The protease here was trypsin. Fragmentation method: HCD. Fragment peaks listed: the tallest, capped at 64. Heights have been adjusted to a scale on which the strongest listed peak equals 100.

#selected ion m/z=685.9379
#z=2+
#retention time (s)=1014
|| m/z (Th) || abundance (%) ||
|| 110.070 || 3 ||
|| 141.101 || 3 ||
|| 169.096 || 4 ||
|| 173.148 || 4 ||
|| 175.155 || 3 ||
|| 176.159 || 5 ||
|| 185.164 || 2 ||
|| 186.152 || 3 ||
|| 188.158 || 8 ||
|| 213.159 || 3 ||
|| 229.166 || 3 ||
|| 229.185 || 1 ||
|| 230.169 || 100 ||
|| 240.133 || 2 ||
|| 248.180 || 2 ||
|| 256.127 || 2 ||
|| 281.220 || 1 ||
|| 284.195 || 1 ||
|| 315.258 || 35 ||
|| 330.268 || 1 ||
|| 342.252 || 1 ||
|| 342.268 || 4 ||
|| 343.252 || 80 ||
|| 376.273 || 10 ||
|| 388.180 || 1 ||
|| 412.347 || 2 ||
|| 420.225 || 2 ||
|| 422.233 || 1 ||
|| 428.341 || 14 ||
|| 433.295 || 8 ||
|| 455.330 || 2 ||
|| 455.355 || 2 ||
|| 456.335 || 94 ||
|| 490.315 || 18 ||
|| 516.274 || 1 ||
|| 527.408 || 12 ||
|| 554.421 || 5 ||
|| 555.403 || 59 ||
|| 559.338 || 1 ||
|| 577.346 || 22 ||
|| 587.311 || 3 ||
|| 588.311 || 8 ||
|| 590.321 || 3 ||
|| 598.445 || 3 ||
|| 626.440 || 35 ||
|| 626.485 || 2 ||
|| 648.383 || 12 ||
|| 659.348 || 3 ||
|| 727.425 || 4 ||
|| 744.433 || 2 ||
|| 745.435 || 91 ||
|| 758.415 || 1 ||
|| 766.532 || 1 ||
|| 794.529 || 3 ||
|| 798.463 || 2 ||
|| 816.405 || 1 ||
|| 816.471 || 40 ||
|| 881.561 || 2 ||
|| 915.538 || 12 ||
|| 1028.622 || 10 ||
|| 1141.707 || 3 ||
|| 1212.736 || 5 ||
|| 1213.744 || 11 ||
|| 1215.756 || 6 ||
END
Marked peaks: 230.169 [whole tag], 456.335 [b2], 745.435 [y6], 343.252 [b1], 555.403 [b3], 816.471 [y7], 626.440 [b4], 315.258 [a1], 577.346 [y4], 490.315 [y3], 428.341 [a2], 527.408 [a3], 648.383 [y5], 915.538 [y8], 376.273 [y1], 1028.622 [y9], 433.295 [y2], 169.096 [internal-AP], 727.425 [y6-18], 598.445 [a4], 141.101 [internal-AP-28], 213.159 [internal-LV], 794.529 [b6], 798.463 [y7-18], 185.164 [internal-LV-28], 256.127 [internal-PAS], 240.133 [internal-APA], 881.561 [b7], 766.532 [a6], 559.338 [y4-18], 284.195 [internal-LVA]
Ranking:
1. [TMT6plex]-LLVAPASGGK[TMT6plex] - very high
Modified residues: a TMT 6/10/11-plex tag on the N-terminus and a TMT 6/10/11-plex tag on K10 | Elemental formula: C57[13C]8H113N13[15N]2O16 | Calculated monoisotopic mass: 1369.8699 Da | Share of listed intensity explained: 87% | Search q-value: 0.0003 | Observed mass: 1369.861 Da | Stretches of unproven order: none